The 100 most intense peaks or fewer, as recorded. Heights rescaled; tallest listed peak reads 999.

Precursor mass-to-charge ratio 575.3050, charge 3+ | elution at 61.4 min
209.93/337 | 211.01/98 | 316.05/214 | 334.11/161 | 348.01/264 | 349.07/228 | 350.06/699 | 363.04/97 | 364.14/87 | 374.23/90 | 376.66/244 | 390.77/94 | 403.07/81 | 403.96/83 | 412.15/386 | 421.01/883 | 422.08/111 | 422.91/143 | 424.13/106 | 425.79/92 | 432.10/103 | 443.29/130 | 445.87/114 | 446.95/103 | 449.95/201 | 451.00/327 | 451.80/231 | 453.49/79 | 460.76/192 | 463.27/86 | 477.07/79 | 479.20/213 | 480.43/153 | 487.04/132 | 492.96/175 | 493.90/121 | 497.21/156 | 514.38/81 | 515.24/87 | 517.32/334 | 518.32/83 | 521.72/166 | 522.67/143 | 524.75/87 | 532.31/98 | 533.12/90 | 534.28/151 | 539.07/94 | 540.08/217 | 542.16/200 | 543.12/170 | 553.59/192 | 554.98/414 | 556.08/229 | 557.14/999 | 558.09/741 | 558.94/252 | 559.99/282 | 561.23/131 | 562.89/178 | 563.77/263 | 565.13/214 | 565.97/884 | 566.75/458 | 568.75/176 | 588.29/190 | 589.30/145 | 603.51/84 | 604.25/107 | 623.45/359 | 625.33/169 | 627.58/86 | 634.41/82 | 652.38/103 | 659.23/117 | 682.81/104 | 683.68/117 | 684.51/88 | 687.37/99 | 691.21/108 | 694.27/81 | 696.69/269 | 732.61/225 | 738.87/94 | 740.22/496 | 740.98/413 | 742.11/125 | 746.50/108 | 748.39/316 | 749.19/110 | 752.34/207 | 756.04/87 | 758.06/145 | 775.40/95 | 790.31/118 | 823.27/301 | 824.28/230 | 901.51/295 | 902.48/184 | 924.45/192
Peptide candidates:
  HEDLQEAPLLVFANK: 0.98
Mods: none; Formula: C78H122N20O24; Precursor mass error: -0.5 ppm; Matched intensity: 14%; Cleavages seen: 6 of 14; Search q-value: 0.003; Observed mass: 1722.893 Da
Matched peaks: 479.20 is y4 | 901.51 is y8 | 487.04 is y9++ +A | 752.34 is b6 | 823.27 is b7 +A | 412.15 is b7++ | 460.76 is b8++ +P | 517.32 is b9++ +L | 623.45 is b11++ +LV | 732.61 is b13++ +FA | 477.07 is b4-H2O | 902.48 is y8 M+1

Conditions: Digestion: trypsin. Fragmentation used: CID. Low-resolution MS/MS; allow 0.5 m/z on fragment masses.